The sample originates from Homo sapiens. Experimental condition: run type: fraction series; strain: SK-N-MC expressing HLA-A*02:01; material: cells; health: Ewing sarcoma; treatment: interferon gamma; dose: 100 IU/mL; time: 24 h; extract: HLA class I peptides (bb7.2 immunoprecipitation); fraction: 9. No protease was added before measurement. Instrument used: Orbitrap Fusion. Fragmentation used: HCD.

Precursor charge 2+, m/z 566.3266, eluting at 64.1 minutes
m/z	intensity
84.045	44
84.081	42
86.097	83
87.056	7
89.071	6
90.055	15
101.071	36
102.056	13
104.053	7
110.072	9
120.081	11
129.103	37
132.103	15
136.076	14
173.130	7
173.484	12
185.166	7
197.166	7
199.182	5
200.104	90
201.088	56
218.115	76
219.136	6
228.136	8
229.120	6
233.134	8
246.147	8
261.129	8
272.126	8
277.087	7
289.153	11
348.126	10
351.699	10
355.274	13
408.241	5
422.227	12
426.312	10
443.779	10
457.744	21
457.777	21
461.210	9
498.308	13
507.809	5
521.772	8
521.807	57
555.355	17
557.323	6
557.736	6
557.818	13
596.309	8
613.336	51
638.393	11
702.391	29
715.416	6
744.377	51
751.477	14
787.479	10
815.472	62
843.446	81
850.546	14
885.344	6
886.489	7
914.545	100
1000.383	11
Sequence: KLLAEM(ox)LVQA
Probability correct: 99%
Share of listed intensity explained: 66%
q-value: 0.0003
Protein: DNA-directed RNA polymerase, mitochondrial (POLRMT, O00411)
Position in protein: 577-586
Protein's organism: Homo sapiens
Measured neutral mass: 1130.639 Da
Assigned peaks: 914.55 [b8]; 200.10 [y2-18]; 86.10 [imm. L/I]; 218.12 [y2]; 815.47 [b7]; 521.81 [b9^2]; 201.09 [y2-17]; 84.05 [imm. E-18]; 84.08 [imm. K-17]; 101.07 [imm. Q]; 702.39 [b6]; 457.78 [b8^2]; 555.36 [b5]; 90.06 [y1]; 850.55 [b8-64]; 751.48 [b7-64]; 557.82 [precursor-17^2]; 102.06 [imm. E]; 355.27 [b3]; 638.39 [b6-64]; 351.70 [b6^2]; 787.48 [a7]; 426.31 [b4]; 348.13 [internal-AEM(ox)]; 461.21 [internal-LAEM(ox)]; 261.13 [internal-M(ox)L]; 228.14 [internal-VQ]; 233.13 [internal-M(ox)L-28]; 277.09 [internal-EM(ox)]; 104.05 [imm. M]; 557.32 [precursor-18^2]; 408.24 [b7^2]
Probable second peptide in the scan: RLIDDMVAQA, charge 2, m/z 566.30; its peaks: 289.15 [y3]; 498.31 [b4]; 613.34 [b5]; 744.38 [b6]; 843.45 [b7]